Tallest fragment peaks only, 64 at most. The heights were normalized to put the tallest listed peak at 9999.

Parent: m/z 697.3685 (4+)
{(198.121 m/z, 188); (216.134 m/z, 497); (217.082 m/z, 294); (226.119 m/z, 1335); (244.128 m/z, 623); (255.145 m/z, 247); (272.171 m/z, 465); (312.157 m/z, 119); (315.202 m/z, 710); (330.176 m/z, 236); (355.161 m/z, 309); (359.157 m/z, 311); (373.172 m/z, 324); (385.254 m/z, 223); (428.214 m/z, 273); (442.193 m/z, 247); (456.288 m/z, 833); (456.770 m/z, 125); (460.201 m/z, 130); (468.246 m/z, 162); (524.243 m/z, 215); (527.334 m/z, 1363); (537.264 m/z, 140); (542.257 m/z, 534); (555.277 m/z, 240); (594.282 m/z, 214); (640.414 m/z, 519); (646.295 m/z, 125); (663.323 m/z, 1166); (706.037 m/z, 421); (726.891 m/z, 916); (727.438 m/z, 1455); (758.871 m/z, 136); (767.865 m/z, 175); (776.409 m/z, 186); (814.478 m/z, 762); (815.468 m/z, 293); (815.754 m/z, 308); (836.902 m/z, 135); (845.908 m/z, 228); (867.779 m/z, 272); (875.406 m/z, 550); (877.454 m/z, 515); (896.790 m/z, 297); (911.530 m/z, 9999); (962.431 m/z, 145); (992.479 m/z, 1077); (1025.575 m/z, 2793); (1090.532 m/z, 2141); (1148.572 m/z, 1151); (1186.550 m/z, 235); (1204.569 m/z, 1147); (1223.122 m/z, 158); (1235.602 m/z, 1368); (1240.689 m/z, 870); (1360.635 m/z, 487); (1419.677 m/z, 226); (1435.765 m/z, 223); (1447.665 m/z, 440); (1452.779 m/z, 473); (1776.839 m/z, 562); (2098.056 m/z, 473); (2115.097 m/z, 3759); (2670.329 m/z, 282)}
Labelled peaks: 911.530: y9, 2115.097: y19, 1025.575: y10, 727.438: y7, 527.334: y5, 226.119: b3-H2O, 663.323: internal PFRFD, 726.891: y14²⁺, 1240.689: y12, 456.288: y4, 814.478: y8, 244.128: b3, 542.257: internal PDSKN, 640.414: y6, 216.134: a3, 2098.056: y19-NH3, 1452.779: y14, 272.171: y2, 373.172: internal GVDT, 359.157: internal SGVD, 217.082: internal DT, 2670.329: y25-NH3, 428.214: internal PDSK, 255.145: y2-NH3, 330.176: internal SKN, 1435.765: y14-NH3, 385.254: y3
Ranked matches: {"VSGVDTIPFRFDPDSKNPSSIAALPR": "99%"}
Chemical formula: C124H196N34O39; Calculated mass: 2785.4399 Da; Matched intensity: 67%; Backbone bonds with an ion: 13 of 25; Protein's organism: Sordaria macrospora; Measured neutral mass: 2785.445 Da

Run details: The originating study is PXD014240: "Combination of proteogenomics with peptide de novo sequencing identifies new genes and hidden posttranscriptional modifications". Taxon: Sordaria macrospora. Conditions of this sample: strain: R19027 (wild type); genotype: wild type; genome: PRJNA391581; material: mycelium; time: 7 days; medium: BMM liquid medium; method: trypsin digestion, pH 8. Protease used: trypsin.